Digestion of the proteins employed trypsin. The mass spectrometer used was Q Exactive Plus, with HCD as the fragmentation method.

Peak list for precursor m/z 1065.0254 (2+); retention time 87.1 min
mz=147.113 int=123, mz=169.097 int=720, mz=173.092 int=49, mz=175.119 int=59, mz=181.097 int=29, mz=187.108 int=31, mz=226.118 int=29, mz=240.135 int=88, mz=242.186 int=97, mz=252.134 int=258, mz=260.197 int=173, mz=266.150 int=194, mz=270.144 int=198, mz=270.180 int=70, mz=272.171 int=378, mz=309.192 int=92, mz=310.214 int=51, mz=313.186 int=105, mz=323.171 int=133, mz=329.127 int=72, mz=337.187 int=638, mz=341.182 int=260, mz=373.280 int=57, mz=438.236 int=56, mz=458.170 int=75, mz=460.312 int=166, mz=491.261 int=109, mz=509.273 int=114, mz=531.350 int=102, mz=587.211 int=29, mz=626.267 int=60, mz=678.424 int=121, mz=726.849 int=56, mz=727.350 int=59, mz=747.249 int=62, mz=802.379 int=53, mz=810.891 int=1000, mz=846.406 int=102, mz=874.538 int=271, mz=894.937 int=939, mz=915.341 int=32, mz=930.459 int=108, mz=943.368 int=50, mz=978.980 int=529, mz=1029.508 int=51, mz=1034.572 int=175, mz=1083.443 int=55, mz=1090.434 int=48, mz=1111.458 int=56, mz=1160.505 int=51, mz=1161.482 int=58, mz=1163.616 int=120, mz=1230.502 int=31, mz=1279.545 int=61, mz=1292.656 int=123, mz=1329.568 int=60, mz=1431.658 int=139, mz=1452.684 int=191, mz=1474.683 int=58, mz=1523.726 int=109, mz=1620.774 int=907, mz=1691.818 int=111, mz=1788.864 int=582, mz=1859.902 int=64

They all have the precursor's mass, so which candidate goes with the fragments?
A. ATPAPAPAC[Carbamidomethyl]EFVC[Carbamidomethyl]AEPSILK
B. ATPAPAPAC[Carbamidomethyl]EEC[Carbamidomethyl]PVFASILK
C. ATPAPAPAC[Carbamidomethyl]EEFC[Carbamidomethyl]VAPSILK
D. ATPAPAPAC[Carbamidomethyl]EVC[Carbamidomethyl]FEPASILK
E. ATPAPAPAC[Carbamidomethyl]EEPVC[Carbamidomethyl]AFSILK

It's B: ATPAPAPAC[Carbamidomethyl]EEC[Carbamidomethyl]PVFASILK.

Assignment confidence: very high
Fragment matches: y1 147.113; PA internal 169.097; b2 173.092; APA internal 240.135; y2-H2O 242.186; b3-H2O 252.134; y2 260.197; PAP internal 266.150; b3 270.144; a4 313.186; b4-H2O 323.171; PAC[Carbamidomethyl] internal 329.127; PAPA internal 337.187; b4 341.182; y3 373.280; b5 438.236; PAC[Carbamidomethyl]E internal 458.170; y4 460.312; b6-H2O 491.261; b6 509.273; y5 531.350; PAC[Carbamidomethyl]EE internal 587.211; y6 678.424; y12++ 726.849; y12++ M+1 727.350; PAC[Carbamidomethyl]EEC[Carbamidomethyl] internal 747.249; y14-NH3++ 802.379; y14++ 810.891; y15++ 846.406; y8 874.538; y16++ 894.937; y17++ 930.459; y18++ 978.980; y19++ 1029.508; y9 1034.572; y10 1163.616; y11 1292.656; y12 1452.684; y13 1523.726; y14 1620.774; y15 1691.818; y16 1788.864; y17 1859.902